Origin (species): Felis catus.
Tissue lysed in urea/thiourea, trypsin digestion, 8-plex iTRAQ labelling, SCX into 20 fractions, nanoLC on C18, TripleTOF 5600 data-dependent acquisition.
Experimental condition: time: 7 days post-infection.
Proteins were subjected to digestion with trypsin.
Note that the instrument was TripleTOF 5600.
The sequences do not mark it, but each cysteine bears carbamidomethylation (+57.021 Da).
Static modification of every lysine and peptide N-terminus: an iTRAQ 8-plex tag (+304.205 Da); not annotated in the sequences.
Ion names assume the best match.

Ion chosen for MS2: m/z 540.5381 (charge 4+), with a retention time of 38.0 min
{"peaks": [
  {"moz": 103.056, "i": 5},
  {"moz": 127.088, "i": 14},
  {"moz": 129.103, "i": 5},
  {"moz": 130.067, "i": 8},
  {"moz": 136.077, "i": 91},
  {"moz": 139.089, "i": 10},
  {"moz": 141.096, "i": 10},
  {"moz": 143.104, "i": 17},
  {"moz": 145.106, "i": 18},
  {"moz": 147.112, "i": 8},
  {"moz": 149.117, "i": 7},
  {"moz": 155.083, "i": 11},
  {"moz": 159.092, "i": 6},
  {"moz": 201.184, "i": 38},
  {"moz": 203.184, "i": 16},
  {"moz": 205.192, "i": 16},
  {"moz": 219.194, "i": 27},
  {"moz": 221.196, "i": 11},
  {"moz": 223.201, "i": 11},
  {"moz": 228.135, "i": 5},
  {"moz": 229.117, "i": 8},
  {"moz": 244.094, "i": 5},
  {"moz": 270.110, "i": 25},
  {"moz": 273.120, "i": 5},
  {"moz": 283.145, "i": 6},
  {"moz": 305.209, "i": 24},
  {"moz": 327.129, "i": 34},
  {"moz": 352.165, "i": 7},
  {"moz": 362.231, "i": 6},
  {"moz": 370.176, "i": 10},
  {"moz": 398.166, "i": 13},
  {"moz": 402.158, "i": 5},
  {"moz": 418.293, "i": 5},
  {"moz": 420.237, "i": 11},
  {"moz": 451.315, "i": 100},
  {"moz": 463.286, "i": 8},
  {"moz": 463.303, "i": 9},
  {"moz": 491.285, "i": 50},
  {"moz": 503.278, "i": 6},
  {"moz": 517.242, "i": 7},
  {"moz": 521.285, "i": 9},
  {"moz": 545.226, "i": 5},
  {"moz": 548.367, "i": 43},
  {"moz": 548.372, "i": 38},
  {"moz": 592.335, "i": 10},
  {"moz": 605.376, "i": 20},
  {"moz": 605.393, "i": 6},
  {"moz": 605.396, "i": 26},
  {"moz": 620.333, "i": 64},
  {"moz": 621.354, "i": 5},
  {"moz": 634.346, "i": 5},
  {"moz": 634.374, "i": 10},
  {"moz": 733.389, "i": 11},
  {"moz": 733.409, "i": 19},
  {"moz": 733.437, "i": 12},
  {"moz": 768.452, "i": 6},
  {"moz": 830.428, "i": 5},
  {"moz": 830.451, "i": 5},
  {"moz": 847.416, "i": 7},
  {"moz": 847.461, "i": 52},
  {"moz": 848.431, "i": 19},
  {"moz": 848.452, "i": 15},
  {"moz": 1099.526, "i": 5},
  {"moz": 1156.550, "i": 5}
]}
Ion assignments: 451.315 [y_1 +K]; 548.372 [y_2 +P]; 605.393 [y_3 +G]; 768.452 [y_4 +Y]; 491.285 [b_1 +W]; 620.333 [b_2 +E]; 733.409 [b_3 +L]; 847.461 [b_4 +N]; 830.428 [b_4-NH3]; 1099.526 [b_7-NH3]; 1156.550 [b_8-NH3]; 463.303 [a_1]; 592.335 [a_2]; 228.135 [internal LN]; 270.110 [internal PGD]; 327.129 [internal PGDG]; 398.166 [internal PGDGA]; 136.077 [Y immonium]; 159.092 [W immonium]; 305.209 [intact tag]
Candidate: WELNPGDGAFYGPK, probability 0.99
Mods: only the fixed ones; Molecular formula: C87[13C]14H147N23[15N]2O27; Calculated mass: 2158.1309 Da; Precursor mass error: -3.5 ppm; Backbone bonds with an ion: 8 of 13; Measured neutral mass: 2158.123 Da; Order not fixed by the main ion series: P5-F10